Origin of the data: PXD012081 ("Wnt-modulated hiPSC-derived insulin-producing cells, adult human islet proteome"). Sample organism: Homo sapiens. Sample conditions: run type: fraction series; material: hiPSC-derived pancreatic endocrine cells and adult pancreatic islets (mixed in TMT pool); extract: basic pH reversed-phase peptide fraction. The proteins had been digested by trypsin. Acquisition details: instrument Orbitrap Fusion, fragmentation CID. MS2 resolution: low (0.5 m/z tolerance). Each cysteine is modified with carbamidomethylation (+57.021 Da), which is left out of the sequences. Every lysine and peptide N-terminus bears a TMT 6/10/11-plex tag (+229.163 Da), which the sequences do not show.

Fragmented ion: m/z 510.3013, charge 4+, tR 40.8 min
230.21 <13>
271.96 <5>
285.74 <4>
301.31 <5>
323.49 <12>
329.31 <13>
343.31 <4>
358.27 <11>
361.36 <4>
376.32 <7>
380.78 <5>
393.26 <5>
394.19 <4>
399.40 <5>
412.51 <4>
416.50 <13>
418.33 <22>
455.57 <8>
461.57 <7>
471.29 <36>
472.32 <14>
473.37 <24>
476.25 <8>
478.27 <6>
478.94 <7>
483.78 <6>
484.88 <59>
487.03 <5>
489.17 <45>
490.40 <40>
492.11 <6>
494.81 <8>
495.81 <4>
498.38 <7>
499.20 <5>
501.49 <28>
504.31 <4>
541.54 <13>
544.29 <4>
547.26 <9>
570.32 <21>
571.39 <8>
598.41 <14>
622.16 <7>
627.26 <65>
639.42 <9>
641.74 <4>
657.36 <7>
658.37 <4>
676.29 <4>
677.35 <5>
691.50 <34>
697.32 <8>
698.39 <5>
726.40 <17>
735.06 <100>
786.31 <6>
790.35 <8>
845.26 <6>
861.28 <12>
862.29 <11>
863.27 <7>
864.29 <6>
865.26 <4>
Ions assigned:
mz,ion
323.49,y3++ +KIR
416.50,y5++ +AD
484.88,y6++ +H
541.54,y7++ +I
598.41,y8++ +N
627.26,y9++ +G
418.33,y9+++
691.50,y10++ +E
735.06,y11++ +S
358.27,b1 +Q
471.29,b2 +L
570.32,b3 +V
657.36,b4 +S
329.31,b4++
786.31,b5 +E
697.32,b11++
639.42,b4-H2O
472.32,b2 13C
571.39,b3 13C
658.37,b4 13C
Match: QLVSEGNIHADKIR - 99%
Mods: only the fixed ones | Chemical formula: C83[13C]8H154N24[15N]2O26 | Precursor error: +1.2 ppm | Share of listed intensity explained: 55% | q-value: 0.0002 | Measured neutral mass: 2037.176 Da | Order not shown by the fragments: A10-D11, K12-R14